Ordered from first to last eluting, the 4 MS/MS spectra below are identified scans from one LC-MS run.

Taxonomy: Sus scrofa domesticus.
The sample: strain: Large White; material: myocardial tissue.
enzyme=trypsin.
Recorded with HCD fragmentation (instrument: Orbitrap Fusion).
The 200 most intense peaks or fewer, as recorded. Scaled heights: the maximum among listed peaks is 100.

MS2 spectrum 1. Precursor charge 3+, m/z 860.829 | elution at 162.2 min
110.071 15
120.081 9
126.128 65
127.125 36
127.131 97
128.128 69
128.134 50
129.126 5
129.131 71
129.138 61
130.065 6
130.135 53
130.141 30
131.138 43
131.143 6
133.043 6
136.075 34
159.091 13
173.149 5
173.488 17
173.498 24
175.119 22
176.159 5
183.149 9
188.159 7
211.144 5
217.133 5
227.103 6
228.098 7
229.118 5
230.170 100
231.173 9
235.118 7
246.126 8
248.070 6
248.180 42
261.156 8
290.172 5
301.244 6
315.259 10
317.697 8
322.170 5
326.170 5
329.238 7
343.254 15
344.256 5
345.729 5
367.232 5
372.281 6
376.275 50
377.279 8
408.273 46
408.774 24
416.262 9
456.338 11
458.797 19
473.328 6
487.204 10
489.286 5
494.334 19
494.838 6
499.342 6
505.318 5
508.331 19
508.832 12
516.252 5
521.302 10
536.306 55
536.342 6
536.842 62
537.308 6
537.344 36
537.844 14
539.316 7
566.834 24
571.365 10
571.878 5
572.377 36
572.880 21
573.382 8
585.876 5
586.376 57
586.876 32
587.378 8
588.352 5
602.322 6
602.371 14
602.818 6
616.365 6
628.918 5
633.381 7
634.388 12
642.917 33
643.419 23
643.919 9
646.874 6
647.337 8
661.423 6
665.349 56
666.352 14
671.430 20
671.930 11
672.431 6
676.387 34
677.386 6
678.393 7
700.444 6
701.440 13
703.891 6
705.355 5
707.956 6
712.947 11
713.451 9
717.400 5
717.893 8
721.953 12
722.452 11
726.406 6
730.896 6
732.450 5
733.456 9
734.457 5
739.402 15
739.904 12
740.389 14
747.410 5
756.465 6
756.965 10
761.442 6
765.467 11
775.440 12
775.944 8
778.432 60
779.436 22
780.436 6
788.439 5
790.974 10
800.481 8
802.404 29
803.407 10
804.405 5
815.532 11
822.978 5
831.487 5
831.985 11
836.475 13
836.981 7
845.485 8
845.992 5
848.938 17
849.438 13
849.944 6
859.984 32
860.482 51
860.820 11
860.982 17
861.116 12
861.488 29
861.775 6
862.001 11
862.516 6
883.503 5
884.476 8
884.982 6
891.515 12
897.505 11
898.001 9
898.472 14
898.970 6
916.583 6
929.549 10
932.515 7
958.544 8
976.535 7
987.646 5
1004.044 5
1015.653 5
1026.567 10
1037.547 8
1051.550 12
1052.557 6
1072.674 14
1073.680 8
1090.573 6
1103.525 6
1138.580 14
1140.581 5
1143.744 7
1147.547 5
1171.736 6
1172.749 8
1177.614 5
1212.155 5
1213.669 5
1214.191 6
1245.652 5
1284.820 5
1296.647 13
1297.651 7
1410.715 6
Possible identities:
* [TMT6plex]-LK[TMT6plex]DTVGVLGTSC[Carbamidomethyl]ILEC[Carbamidomethyl]K[TMT6plex] - 0.99
Calculated monoisotopic mass: 2579.4635 Da; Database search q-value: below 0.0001; Precursor neutral mass: 2579.465 Da
Ions assigned:
m/z 126.13: reporter ion
m/z 127.13: reporter ion
m/z 127.13: reporter ion
m/z 128.13: reporter ion
m/z 128.13: reporter ion
m/z 129.13: reporter ion
m/z 129.13: reporter ion
m/z 129.14: reporter ion
m/z 130.14: reporter ion
m/z 130.14: reporter ion
m/z 131.14: reporter ion
m/z 131.14: reporter ion
m/z 133.04: imm(C(cam))
m/z 230.17: intact tag
m/z 231.17: intact tag iso1
m/z 248.07: SC[Carbamidomethyl] internal
m/z 315.26: a1
m/z 343.25: b1
m/z 344.26: b1 iso1
m/z 376.28: y1
m/z 377.28: y1 iso1
m/z 408.27: b3^2+
m/z 408.77: b3^2+ iso1
m/z 458.80: b4^2+
m/z 508.33: b5^2+
m/z 508.83: b5^2+ iso1
m/z 516.25: C[Carbamidomethyl]ILE internal
m/z 536.31: y2
m/z 536.84: b6^2+
m/z 537.31: y2 iso1
m/z 537.34: b6^2+ iso1
m/z 537.84: b6^2+ iso2
m/z 586.38: b7^2+
m/z 586.88: b7^2+ iso1
m/z 587.38: b7^2+ iso2
m/z 642.92: b8^2+
m/z 643.42: b8^2+ iso1
m/z 643.92: b8^2+ iso2
m/z 647.34: y3-18
m/z 665.35: y3
m/z 666.35: y3 iso1
m/z 671.43: b9^2+
m/z 671.93: b9^2+ iso1
m/z 672.43: b9^2+ iso2
m/z 712.95: b10-18^2+
m/z 713.45: b10-18^2+ iso1
m/z 721.95: b10^2+
m/z 722.45: b10^2+ iso1
m/z 756.47: b11-18^2+
m/z 756.97: b11-18^2+ iso1
m/z 765.47: b11^2+
m/z 778.43: y4
m/z 779.44: y4 iso1
m/z 780.44: y4 iso2
m/z 815.53: b3
m/z 836.48: b12-18^2+
m/z 836.98: b12-18^2+ iso1
m/z 845.49: b12^2+
m/z 845.99: b12^2+ iso1
m/z 891.52: y5
m/z 916.58: b4
m/z 1015.65: b5
m/z 1051.55: y6
m/z 1052.56: y6 iso1
m/z 1072.67: b6
m/z 1073.68: b6 iso1
m/z 1138.58: y7
m/z 1143.74: a7
m/z 1171.74: b7
m/z 1172.75: b7 iso1
m/z 1284.82: b8
m/z 1296.65: y9
m/z 1297.65: y9 iso1

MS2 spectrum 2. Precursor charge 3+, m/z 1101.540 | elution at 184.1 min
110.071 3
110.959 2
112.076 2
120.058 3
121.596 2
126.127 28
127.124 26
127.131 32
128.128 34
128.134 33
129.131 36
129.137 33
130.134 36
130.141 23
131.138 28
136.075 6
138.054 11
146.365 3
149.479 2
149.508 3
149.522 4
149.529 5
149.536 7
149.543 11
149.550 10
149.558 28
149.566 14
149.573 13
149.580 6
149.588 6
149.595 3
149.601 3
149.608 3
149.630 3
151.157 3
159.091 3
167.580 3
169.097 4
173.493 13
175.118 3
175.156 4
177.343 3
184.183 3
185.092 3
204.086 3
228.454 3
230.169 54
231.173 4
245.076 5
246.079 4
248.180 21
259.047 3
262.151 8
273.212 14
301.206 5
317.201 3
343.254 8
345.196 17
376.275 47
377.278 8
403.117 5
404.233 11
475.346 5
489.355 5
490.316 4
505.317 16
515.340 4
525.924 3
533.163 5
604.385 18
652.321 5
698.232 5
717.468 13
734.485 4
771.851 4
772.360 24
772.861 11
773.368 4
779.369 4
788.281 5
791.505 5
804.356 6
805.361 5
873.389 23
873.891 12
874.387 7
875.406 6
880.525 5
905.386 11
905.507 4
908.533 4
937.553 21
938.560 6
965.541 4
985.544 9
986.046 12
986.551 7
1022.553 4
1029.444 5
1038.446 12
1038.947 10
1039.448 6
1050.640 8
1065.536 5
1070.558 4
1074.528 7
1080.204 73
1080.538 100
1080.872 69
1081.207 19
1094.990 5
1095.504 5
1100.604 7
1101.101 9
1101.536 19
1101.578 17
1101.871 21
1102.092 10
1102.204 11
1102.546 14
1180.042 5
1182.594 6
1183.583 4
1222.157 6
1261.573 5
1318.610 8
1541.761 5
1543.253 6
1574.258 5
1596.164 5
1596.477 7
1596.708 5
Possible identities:
* [TMT6plex]-DSM[Oxidation]TVC[Carbamidomethyl]WNRPDSDGGSEIIGYIVEK[TMT6plex] - 0.99
Calculated monoisotopic mass: 3301.6001 Da; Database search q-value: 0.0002; Precursor neutral mass: 3301.598 Da
Ions assigned:
m/z 126.13: reporter ion
m/z 127.12: reporter ion
m/z 127.13: reporter ion
m/z 128.13: reporter ion
m/z 128.13: reporter ion
m/z 129.13: reporter ion
m/z 129.14: reporter ion
m/z 130.13: reporter ion
m/z 130.14: reporter ion
m/z 131.14: reporter ion
m/z 136.08: imm(Y)
m/z 159.09: imm(W)
m/z 230.17: intact tag
m/z 231.17: intact tag iso1
m/z 317.20: a1
m/z 345.20: b1
m/z 376.28: y1
m/z 377.28: y1 iso1
m/z 404.23: a2
m/z 505.32: y2
m/z 604.39: y3
m/z 717.47: y4
m/z 804.36: b11^2+
m/z 875.41: b6-64
m/z 880.53: y5
m/z 905.39: b13^2+
m/z 937.55: y6
m/z 938.56: y6 iso1
m/z 1050.64: y7
m/z 1080.20: prec-64^3+
m/z 1080.54: prec-64^3+ iso1
m/z 1080.87: prec-64^3+ iso2
m/z 1081.21: prec-64^3+ iso3
m/z 1101.54: prec^3+
m/z 1101.87: prec^3+ iso1
m/z 1102.20: prec^3+ iso2
m/z 1102.55: prec^3+ iso3
m/z 1182.59: y19^2+

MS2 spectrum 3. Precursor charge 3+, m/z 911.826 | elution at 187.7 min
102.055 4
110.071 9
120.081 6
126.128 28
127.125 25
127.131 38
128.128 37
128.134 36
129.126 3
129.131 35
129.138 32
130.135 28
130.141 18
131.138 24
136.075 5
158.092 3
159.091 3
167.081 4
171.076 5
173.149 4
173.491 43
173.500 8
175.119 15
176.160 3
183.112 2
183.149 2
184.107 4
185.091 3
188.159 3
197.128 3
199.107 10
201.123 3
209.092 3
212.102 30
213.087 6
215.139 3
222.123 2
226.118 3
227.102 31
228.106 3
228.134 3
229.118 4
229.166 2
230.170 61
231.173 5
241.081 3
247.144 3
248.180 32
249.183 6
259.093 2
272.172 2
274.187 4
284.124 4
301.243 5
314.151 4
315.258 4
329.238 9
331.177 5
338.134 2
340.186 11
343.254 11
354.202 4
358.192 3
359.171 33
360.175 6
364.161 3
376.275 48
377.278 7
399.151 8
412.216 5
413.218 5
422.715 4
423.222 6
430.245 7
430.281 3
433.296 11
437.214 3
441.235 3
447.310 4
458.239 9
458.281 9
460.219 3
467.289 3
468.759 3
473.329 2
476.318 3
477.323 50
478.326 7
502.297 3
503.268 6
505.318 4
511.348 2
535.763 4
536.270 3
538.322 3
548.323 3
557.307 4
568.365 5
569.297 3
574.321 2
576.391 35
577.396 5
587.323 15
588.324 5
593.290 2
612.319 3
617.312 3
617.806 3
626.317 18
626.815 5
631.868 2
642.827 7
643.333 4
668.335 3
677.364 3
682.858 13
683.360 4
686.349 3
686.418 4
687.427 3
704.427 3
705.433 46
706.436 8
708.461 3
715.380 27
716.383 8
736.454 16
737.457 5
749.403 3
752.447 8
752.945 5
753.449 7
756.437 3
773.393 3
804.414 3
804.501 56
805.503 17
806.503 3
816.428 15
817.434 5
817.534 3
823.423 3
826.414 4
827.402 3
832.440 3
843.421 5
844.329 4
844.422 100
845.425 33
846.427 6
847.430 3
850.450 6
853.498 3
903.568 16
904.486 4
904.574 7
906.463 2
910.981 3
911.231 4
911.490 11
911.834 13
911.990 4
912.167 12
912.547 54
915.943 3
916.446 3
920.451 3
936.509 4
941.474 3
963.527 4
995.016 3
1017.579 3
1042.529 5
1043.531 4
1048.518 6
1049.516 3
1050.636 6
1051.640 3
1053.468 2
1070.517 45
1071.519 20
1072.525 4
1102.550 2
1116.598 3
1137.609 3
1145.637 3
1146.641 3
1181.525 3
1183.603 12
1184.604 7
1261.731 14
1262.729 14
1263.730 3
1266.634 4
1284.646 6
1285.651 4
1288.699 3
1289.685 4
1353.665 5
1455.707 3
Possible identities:
* [TMT6plex]-VEEQEPELTSTPNFVVEVTK[TMT6plex] - 0.99
Calculated monoisotopic mass: 2732.4526 Da; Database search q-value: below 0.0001; Precursor neutral mass: 2732.456 Da
Ions assigned:
m/z 102.06: imm(E)
m/z 120.08: imm(F)
m/z 126.13: reporter ion
m/z 127.13: reporter ion
m/z 127.13: reporter ion
m/z 128.13: reporter ion
m/z 128.13: reporter ion
m/z 129.13: reporter ion
m/z 129.13: reporter ion
m/z 129.14: reporter ion
m/z 130.14: reporter ion
m/z 130.14: reporter ion
m/z 131.14: reporter ion
m/z 183.11: VT-18 internal
m/z 184.11: PN-28 internal
m/z 197.13: LT-18 internal
m/z 199.11: TP internal
m/z 201.12: VT internal
m/z 209.09: EP-18 internal
m/z 212.10: PN internal
m/z 215.14: LT internal
m/z 227.10: EP internal
m/z 228.11: EP internal iso1
m/z 229.12: VE internal
m/z 230.17: intact tag
m/z 231.17: intact tag iso1
m/z 241.08: EE-18 internal
m/z 247.14: FV internal
m/z 259.09: EE internal
m/z 301.24: a1
m/z 329.24: b1
m/z 340.19: PEL internal
m/z 359.17: PNF internal
m/z 360.18: PNF internal iso1
m/z 376.28: y1
m/z 377.28: y1 iso1
m/z 430.28: a2
m/z 441.24: PELT internal
m/z 458.24: PNFV internal
m/z 458.28: b2
m/z 460.22: TPNF internal
m/z 477.32: y2
m/z 478.33: y2 iso1
m/z 557.31: PNFVV internal
m/z 576.39: y3
m/z 577.40: y3 iso1
m/z 587.32: b3
m/z 588.32: b3 iso1
m/z 686.35: PNFVVE internal
m/z 687.43: y4-18
m/z 705.43: y4
m/z 706.44: y4 iso1
m/z 715.38: b4
m/z 716.38: y17^3+
m/z 804.50: y5
m/z 805.50: y5 iso1
m/z 806.50: y5 iso2
m/z 816.43: a5
m/z 817.43: a5 iso1
m/z 826.41: b5-18
m/z 827.40: b5-17
m/z 844.42: b5
m/z 845.43: b5 iso1
m/z 846.43: b5 iso2
m/z 847.43: b5 iso3
m/z 903.57: y6
m/z 904.57: y6 iso1
m/z 936.51: y15-18^2+
m/z 941.47: b6
m/z 1042.53: a7
m/z 1043.53: a7 iso1
m/z 1050.64: y7
m/z 1051.64: y7 iso1
m/z 1070.52: b7
m/z 1071.52: b7 iso1
m/z 1072.53: b7 iso2
m/z 1183.60: b8
m/z 1184.60: b8 iso1
m/z 1261.73: y9
m/z 1262.73: y9 iso1
m/z 1263.73: y9 iso2
m/z 1266.63: b9-18
m/z 1284.65: b9
m/z 1285.65: b9 iso1
m/z 1353.67: b10-18
m/z 1455.71: b11-17

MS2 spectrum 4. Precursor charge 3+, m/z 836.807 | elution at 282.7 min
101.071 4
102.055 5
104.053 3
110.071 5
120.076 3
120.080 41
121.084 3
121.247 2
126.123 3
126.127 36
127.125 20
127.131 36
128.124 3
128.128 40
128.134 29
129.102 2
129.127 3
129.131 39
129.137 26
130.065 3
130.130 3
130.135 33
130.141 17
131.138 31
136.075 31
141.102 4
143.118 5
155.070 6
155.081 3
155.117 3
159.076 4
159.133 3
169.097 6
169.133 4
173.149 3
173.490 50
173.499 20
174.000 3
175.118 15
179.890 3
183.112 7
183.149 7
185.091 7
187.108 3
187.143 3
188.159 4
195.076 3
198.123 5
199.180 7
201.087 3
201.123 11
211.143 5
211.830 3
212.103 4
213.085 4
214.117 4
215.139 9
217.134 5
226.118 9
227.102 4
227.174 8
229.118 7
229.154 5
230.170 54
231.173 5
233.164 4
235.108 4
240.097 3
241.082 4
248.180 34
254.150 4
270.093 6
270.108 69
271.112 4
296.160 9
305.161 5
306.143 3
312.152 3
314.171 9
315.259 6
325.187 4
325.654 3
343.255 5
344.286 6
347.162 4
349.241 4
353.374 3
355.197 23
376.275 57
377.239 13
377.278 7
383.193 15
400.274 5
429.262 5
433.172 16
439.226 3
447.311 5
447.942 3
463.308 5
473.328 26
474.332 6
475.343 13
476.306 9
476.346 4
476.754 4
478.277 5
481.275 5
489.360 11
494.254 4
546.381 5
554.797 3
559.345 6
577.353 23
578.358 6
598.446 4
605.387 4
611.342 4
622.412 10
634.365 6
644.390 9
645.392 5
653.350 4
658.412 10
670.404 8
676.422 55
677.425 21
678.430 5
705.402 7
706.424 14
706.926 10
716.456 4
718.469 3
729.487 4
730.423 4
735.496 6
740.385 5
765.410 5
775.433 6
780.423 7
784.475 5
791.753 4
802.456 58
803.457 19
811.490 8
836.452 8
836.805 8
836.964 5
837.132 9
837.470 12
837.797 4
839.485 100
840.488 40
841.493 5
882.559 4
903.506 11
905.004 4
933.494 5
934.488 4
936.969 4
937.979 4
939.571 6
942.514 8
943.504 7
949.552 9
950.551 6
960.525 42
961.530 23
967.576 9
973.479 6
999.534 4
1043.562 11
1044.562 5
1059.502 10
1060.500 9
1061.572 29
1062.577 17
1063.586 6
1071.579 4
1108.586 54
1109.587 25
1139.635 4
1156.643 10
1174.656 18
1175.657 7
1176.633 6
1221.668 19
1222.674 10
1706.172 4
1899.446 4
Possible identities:
* [TMT6plex]-FVTVYPGDIILTGTPAGVGVFR - 0.98
Calculated monoisotopic mass: 2507.3991 Da; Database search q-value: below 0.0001; Precursor neutral mass: 2507.399 Da
Ions assigned:
m/z 120.08: imm(F)
m/z 121.08: imm(F) iso1
m/z 126.12: reporter ion
m/z 126.13: reporter ion
m/z 127.13: reporter ion
m/z 127.13: reporter ion
m/z 128.12: reporter ion
m/z 128.13: reporter ion
m/z 128.13: reporter ion
m/z 129.13: reporter ion
m/z 129.13: reporter ion
m/z 129.14: reporter ion
m/z 130.13: reporter ion
m/z 130.14: reporter ion
m/z 130.14: reporter ion
m/z 131.14: reporter ion
m/z 136.08: imm(Y)
m/z 141.10: PA-28 internal
m/z 155.08: PG internal
m/z 159.08: TG internal
m/z 169.10: PA internal
m/z 175.12: y1
m/z 183.11: VT-18 internal
m/z 187.14: LT-28 internal
m/z 199.18: II-28 internal
m/z 201.12: VT internal
m/z 214.12: GVG internal
m/z 215.14: LT internal
m/z 226.12: PAG internal
m/z 227.17: II internal
m/z 229.12: DI internal
m/z 230.17: intact tag
m/z 231.17: intact tag iso1
m/z 270.11: PGD internal
m/z 271.11: PGD internal iso1
m/z 305.16: y2-17
m/z 325.19: PAGV internal
m/z 349.24: a1
m/z 377.24: b1
m/z 383.19: PGDI internal
m/z 433.17: YPGD internal
m/z 476.31: b2
m/z 478.28: y4
m/z 481.28: PAGVGV internal
m/z 559.35: b3-18
m/z 577.35: b3
m/z 578.36: b3 iso1
m/z 634.37: y6
m/z 658.41: b4-18
m/z 676.42: b4
m/z 677.43: b4 iso1
m/z 678.43: b4 iso2
m/z 705.40: y7
m/z 802.46: y8
m/z 803.46: y8 iso1
m/z 811.49: a5
m/z 836.81: prec^3+
m/z 837.13: prec^3+ iso1
m/z 837.47: prec^3+ iso2
m/z 837.80: prec^3+ iso3
m/z 839.49: b5
m/z 840.49: b5 iso1
m/z 841.49: b5 iso2
m/z 903.51: y9
m/z 942.51: y10-18
m/z 943.50: y10-17
m/z 960.53: y10
m/z 961.53: y10 iso1
m/z 1043.56: y11-18
m/z 1044.56: y11-18 iso1
m/z 1061.57: y11
m/z 1062.58: y11 iso1
m/z 1063.59: y11 iso2
m/z 1108.59: b8
m/z 1109.59: b8 iso1
m/z 1156.64: y12-18
m/z 1174.66: y12
m/z 1175.66: y12 iso1
m/z 1221.67: b9
m/z 1222.67: b9 iso1